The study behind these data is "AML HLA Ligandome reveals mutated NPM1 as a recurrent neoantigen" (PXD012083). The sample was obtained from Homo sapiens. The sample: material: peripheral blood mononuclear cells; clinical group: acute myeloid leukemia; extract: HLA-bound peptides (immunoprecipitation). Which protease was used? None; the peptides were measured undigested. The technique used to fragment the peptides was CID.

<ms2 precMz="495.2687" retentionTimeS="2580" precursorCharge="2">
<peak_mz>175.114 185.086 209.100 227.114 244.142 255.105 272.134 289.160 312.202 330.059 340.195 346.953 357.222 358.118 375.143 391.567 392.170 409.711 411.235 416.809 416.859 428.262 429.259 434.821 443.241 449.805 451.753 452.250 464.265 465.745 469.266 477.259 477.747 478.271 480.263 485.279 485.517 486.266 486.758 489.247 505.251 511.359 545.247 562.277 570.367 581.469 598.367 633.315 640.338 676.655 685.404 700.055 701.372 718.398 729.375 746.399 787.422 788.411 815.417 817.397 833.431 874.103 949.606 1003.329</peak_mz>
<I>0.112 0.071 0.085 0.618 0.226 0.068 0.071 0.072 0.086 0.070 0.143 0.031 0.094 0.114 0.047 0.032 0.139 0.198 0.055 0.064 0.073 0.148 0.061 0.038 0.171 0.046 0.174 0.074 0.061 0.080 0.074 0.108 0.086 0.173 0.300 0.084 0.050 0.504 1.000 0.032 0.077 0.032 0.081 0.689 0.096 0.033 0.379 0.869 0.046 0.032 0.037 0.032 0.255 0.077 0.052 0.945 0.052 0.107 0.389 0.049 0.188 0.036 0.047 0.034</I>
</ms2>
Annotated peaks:
p-NH3 2+ 486.758
y7 746.399
y6 633.315
y5 562.277
b2-NH3 227.114
p-H2O 2+ 486.266
b8 815.417
b6 598.367
b7 701.372
b2 244.142
y8 2+ 451.753
y8-NH3 2+ 443.241
b4 428.262
b3-NH3 340.195
y3 392.170
a6 570.367
b3 357.222
b5 485.279
y5-NH3 545.247
y4 505.251
y2 289.160
y2-NH3 272.134
b4-NH3 411.235
a8 787.422
y7-NH3 729.375
y3-NH3 375.143
Best hit: SRIAGLCNR
Confidence: 99%
Modified residues: none
Elemental formula: C39H72N16O12S
Theoretical neutral mass: 988.5236 Da
Share of listed intensity explained: 72%
Bond coverage: 8 of 8
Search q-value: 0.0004
Precursor neutral mass: 988.523 Da
Order not shown by the fragments: none